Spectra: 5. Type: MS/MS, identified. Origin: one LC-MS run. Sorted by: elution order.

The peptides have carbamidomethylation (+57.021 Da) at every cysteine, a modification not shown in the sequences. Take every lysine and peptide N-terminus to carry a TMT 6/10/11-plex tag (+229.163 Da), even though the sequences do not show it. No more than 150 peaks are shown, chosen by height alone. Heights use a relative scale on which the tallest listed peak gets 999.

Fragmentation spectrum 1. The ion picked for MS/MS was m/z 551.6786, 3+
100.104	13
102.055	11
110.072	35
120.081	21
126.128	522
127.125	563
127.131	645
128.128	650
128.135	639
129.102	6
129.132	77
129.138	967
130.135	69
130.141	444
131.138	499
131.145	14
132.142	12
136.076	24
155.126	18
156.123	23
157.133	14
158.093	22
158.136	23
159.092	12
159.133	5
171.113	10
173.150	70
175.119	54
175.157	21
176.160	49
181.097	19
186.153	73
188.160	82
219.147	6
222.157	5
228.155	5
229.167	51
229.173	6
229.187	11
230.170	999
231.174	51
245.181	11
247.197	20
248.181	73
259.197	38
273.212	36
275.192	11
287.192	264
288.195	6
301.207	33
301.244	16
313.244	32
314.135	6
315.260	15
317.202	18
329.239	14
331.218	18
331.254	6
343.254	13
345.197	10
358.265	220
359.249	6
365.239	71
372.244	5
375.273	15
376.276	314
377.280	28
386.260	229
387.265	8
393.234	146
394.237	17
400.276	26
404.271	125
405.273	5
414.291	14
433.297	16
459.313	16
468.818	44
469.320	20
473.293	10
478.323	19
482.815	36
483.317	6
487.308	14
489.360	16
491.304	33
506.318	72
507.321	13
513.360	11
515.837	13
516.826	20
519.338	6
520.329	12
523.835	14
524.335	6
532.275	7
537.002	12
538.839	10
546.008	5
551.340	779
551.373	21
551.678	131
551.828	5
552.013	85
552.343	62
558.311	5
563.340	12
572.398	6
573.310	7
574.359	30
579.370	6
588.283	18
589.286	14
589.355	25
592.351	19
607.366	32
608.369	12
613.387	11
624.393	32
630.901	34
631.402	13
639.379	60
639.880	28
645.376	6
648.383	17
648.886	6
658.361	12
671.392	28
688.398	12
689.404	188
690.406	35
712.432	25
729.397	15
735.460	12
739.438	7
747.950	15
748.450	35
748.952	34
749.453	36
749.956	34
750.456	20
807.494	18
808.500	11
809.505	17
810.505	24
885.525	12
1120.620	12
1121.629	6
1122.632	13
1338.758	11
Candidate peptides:
1) YLTKPTDK (secure)
Mods: only the fixed ones
Precursor mass error: +1.3 ppm
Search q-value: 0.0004
Order taken from the database: none
Peak assignments:
126.13	tag reporter
127.13	tag reporter
127.13	tag reporter
128.13	tag reporter
128.14	tag reporter
129.13	tag reporter
129.14	tag reporter
130.14	tag reporter
130.14	tag reporter
131.14	tag reporter
131.15	tag reporter
132.14	tag reporter isotope
136.08	Imm-Y
230.17	tag ion
231.17	tag ion isotope
314.14	internal-PTD
358.27	y_1-H2O
359.25	y_1-NH3
365.24	a_1
376.28	y_1
377.28	y_1 isotope
393.23	b_1
394.24	b_1 isotope
473.29	y_2-H2O
478.32	a_2
482.82	b_4++
483.32	b_4++ isotope
491.30	y_2
506.32	b_2
507.32	b_2 isotope
523.84	y_5++
524.34	y_5++ isotope
546.01	parent-NH3+++
551.68	parent+++
552.01	parent+++ isotope
552.34	parent+++ 2nd isotope
572.40	internal-LTK
574.36	y_6++
579.37	a_3
589.36	b_3-H2O
592.35	y_3
607.37	b_3
608.37	b_3 isotope
630.90	y_7++
631.40	y_7++ isotope
639.38	b_7++
639.88	b_7++ isotope
671.39	y_4-H2O
689.40	y_4
690.41	y_4 isotope

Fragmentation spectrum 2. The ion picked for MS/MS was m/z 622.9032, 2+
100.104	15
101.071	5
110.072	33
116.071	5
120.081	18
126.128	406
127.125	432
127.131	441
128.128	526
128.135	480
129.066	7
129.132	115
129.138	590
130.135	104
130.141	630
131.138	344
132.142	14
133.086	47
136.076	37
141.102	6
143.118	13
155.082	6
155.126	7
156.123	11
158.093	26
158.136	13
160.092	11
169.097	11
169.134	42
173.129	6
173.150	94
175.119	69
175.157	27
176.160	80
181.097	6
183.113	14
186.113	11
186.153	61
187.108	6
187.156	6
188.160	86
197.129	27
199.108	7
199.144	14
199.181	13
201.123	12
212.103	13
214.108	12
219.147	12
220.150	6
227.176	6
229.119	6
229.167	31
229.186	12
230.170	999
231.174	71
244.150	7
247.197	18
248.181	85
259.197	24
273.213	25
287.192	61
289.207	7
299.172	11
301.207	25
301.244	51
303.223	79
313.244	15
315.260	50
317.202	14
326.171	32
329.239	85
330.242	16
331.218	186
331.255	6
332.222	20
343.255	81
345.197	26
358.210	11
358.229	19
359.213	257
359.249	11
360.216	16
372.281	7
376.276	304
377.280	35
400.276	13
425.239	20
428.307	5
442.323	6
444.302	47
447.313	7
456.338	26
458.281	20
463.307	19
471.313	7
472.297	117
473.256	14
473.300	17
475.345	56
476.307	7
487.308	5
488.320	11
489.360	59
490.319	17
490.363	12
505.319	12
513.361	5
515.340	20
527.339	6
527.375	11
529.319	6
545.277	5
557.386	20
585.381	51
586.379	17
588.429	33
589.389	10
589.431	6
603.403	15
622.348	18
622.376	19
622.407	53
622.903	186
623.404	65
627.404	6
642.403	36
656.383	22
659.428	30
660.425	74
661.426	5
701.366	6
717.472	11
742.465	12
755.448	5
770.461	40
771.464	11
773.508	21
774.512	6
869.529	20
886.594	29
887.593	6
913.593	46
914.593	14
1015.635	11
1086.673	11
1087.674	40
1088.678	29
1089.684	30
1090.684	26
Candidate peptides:
1) ELLGQVK (secure)
Mods: only the fixed ones
Precursor mass error: +1.0 ppm
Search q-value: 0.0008
Order taken from the database: none
Peak assignments:
101.07	Imm-Q
126.13	tag reporter
127.13	tag reporter
127.13	tag reporter
128.13	tag reporter
128.14	tag reporter
129.13	tag reporter
129.14	tag reporter
130.14	tag reporter
130.14	tag reporter
131.14	tag reporter
132.14	tag reporter isotope
230.17	tag ion
231.17	tag ion isotope
299.17	internal-LGQ
331.22	a_1
332.22	a_1 isotope
359.21	b_1
359.25	y_1-NH3
360.22	b_1 isotope
376.28	y_1
377.28	y_1 isotope
444.30	a_2
472.30	b_2
473.30	b_2 isotope
475.35	y_2
557.39	a_3
585.38	b_3
586.38	b_3 isotope
603.40	y_3
622.90	parent++
623.40	parent++ isotope
642.40	b_4
660.43	y_4
661.43	y_4 isotope
742.47	a_5
770.46	b_5
771.46	b_5 isotope
773.51	y_5
774.51	y_5 isotope
869.53	b_6
886.59	y_6
887.59	y_6 isotope

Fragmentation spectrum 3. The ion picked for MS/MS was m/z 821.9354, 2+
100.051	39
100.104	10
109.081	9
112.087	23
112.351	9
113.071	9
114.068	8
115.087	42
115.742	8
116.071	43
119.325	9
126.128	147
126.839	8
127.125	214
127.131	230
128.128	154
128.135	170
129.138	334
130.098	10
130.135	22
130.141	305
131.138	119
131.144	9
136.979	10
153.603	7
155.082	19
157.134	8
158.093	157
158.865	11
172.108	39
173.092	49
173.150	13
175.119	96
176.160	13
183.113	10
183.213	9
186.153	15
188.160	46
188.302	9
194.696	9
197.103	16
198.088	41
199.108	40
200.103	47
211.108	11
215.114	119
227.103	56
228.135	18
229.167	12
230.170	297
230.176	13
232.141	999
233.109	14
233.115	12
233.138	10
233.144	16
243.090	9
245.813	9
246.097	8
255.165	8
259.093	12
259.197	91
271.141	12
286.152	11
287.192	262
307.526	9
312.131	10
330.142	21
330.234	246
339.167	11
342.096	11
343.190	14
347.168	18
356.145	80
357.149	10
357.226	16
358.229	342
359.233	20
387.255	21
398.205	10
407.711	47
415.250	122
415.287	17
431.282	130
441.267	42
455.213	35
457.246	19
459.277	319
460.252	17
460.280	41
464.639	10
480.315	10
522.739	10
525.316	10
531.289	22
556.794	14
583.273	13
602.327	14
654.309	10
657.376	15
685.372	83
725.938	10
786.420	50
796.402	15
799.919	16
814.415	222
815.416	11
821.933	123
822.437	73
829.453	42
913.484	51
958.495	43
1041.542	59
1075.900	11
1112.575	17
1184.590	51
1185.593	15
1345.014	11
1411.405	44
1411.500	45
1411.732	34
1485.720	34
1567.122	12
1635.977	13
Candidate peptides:
1) GATPEEVQAAIDGR (secure)
Mods: only the fixed ones
Precursor mass error: +2.3 ppm
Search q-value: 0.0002
Order taken from the database: P4-E5
Peak assignments:
112.09	Imm-R-NH3
126.13	tag reporter
127.13	tag reporter
127.13	tag reporter
128.13	tag reporter
128.14	tag reporter
129.14	tag reporter
130.14	tag reporter
130.14	tag reporter
131.14	tag reporter
131.14	tag reporter
155.08	internal-AT-H2O
158.09	y_1-NH3
172.11	internal-QA-CO
173.09	internal-AT
175.12	y_1
199.11	internal-TP
200.10	internal-QA
215.11	y_2-NH3
227.10	internal-PE
228.14	internal-VQ
230.17	tag ion
232.14	y_2
259.09	internal-EE
259.20	a_1
271.14	internal-QAA
287.19	b_1
330.14	y_3-NH3
330.23	a_2
347.17	y_3
356.15	internal-PEE
357.15	internal-PEE isotope
358.23	b_2
359.23	b_2 isotope
431.28	a_3
441.27	b_3-H2O
455.21	internal-PEEV
459.28	b_3
460.25	y_4
460.28	b_3 isotope
531.29	y_5
583.27	internal-PEEVQ
602.33	y_6
654.31	internal-PEEVQA
657.38	a_5
685.37	b_5
786.42	a_6
796.40	b_6-H2O
814.42	b_6
815.42	b_6 isotope
821.93	parent++
822.44	parent++ isotope
829.45	y_8
913.48	b_7
958.50	y_9
1041.54	b_8
1112.58	b_9
1184.59	y_11
1185.59	y_11 isotope
1411.73	b_12

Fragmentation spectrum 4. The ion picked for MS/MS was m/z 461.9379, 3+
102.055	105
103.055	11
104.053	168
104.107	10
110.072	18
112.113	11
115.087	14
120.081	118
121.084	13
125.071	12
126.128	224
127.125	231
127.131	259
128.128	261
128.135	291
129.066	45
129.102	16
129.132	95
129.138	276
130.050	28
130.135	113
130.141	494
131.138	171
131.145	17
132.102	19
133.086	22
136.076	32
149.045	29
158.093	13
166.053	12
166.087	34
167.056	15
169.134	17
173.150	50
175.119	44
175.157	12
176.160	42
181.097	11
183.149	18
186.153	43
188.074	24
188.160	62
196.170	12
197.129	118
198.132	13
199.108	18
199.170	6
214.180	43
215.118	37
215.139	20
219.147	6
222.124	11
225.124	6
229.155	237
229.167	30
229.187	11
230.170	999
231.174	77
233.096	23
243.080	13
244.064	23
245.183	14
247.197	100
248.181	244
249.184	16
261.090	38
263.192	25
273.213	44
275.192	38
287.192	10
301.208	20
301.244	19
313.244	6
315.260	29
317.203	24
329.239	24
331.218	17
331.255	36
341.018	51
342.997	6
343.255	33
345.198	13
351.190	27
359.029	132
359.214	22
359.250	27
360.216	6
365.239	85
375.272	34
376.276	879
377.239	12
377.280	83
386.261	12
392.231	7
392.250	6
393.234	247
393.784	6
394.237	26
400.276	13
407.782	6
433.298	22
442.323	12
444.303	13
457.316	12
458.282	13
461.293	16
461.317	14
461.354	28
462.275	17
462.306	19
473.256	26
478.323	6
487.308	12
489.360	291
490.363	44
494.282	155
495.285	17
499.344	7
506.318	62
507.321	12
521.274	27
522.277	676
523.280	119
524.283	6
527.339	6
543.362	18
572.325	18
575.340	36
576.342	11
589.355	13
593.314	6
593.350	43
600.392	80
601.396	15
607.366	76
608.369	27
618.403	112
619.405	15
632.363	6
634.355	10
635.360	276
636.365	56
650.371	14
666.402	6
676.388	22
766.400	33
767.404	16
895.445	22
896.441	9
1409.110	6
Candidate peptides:
1) YEIMEIK (secure)
Mods: only the fixed ones
Precursor mass error: +2.4 ppm
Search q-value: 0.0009
Order taken from the database: none
Peak assignments:
102.06	Imm-E
104.05	Imm-M
126.13	tag reporter
127.13	tag reporter
127.13	tag reporter
128.13	tag reporter
128.14	tag reporter
129.13	tag reporter
129.14	tag reporter
130.14	tag reporter
130.14	tag reporter
131.14	tag reporter
131.15	tag reporter
136.08	Imm-Y
230.17	tag ion
231.17	tag ion isotope
233.10	internal-ME-CO
243.08	internal-ME-H2O
245.18	y_2++
261.09	internal-ME
359.25	y_1-NH3
365.24	a_1
376.28	y_1
377.28	y_1 isotope
393.23	b_1
394.24	b_1 isotope
489.36	y_2
490.36	y_2 isotope
494.28	a_2
495.29	a_2 isotope
522.28	b_2
523.28	b_2 isotope
524.28	b_2 2nd isotope
600.39	y_3-H2O
601.40	y_3-H2O isotope
607.37	a_3
608.37	a_3 isotope
618.40	y_3
619.41	y_3 isotope
635.36	b_3
636.37	b_3 isotope
766.40	b_4
767.40	b_4 isotope
895.45	b_5
896.44	b_5 isotope

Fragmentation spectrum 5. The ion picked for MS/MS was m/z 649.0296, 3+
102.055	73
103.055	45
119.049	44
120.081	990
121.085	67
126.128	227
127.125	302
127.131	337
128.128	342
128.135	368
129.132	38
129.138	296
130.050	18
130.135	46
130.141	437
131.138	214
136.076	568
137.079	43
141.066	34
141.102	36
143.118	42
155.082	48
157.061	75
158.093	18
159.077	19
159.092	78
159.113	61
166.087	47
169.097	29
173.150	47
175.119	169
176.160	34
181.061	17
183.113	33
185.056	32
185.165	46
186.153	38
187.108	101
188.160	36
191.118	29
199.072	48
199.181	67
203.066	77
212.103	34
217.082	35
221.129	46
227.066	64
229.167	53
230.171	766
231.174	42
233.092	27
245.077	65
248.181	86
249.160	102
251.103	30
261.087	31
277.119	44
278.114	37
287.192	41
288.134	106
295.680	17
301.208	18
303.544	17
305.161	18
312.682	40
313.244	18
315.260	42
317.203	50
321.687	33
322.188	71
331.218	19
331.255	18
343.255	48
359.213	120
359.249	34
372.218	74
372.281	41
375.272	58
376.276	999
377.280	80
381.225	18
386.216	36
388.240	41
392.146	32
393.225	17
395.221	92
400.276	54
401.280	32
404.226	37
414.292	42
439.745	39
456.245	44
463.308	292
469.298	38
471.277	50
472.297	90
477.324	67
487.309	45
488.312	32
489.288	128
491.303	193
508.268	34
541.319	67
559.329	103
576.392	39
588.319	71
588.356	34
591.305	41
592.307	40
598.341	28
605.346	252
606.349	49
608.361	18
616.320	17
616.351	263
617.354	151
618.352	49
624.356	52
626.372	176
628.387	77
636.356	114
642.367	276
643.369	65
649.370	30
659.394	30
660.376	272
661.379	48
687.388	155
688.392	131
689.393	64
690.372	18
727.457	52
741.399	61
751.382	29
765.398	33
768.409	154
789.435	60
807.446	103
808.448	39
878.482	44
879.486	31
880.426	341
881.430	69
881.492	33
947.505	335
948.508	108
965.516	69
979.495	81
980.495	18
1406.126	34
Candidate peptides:
1) ELSTFASVLYNDK (secure)
Mods: only the fixed ones
Precursor mass error: +3.1 ppm
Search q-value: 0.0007
Order taken from the database: none
Peak assignments:
102.06	Imm-E
120.08	Imm-F
121.09	Imm-F isotope
126.13	tag reporter
127.13	tag reporter
127.13	tag reporter
128.13	tag reporter
128.14	tag reporter
129.13	tag reporter
129.14	tag reporter
130.14	tag reporter
130.14	tag reporter
131.14	tag reporter
136.08	Imm-Y
137.08	Imm-Y isotope
141.07	internal-AS-H2O
159.08	internal-AS
159.11	internal-SV-CO
169.10	internal-SV-H2O
187.11	internal-SV
230.17	tag ion
231.17	tag ion isotope
278.11	internal-YN
331.22	a_1
359.21	b_1
359.25	y_1-NH3
376.28	y_1
377.28	y_1 isotope
472.30	b_2
491.30	y_2
541.32	b_3-H2O
559.33	b_3
588.32	y_3-NH3
605.35	y_3
606.35	y_3 isotope
642.37	b_4-H2O
643.37	b_4-H2O isotope
660.38	b_4
661.38	b_4 isotope
751.38	y_4-NH3
768.41	y_4
789.44	b_5-H2O
807.45	b_5
808.45	b_5 isotope
878.48	b_6
879.49	b_6 isotope
881.49	y_5
947.51	b_7-H2O
948.51	b_7-H2O isotope
965.52	b_7

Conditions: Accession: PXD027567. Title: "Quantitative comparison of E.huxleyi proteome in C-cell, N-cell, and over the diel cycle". The sample under study is from Emiliania huxleyi. Digest: trypsin. For these measurements the instrument was Q Exactive HF and fragmentation was done by HCD.